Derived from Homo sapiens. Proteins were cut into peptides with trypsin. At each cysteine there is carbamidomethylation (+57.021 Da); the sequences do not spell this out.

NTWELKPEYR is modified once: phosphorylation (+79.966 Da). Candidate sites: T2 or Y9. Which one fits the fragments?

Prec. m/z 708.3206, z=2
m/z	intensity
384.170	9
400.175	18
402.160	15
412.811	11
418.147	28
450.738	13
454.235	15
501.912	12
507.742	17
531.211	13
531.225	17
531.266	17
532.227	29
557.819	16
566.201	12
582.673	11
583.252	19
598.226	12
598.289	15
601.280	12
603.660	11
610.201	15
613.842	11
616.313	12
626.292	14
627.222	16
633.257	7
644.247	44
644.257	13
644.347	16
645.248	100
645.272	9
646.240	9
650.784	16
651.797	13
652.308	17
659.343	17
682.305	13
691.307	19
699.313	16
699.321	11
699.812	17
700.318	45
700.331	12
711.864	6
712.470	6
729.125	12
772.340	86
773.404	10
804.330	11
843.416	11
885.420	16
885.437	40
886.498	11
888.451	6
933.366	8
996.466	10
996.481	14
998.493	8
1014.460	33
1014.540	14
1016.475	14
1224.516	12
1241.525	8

Site: Y9. Peptide: NTWELKPEY(+79.97)R. The ions y4 at 644.247, y5 at 772.340 and y7 at 1014.460 fit Y9 and not T2.

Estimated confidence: 99%
Fragment annotation: {"b3-H2O": 384.17, "y2": 418.15, "y7^2": 507.74, "b4": 531.23, "internal KPEY(+79.97)": 598.23, "b5-H2O": 626.29, "y4-NH3": 627.22, "y4": 644.25, "prec-H3PO4^2": 659.34, "prec-H2O^2": 699.31, "prec-NH3^2": 699.81, "y5": 772.34, "y6": 885.42, "y7-H2O": 996.47, "b8": 998.49, "y7": 1014.46, "b9-NH3": 1224.52, "b9": 1241.53}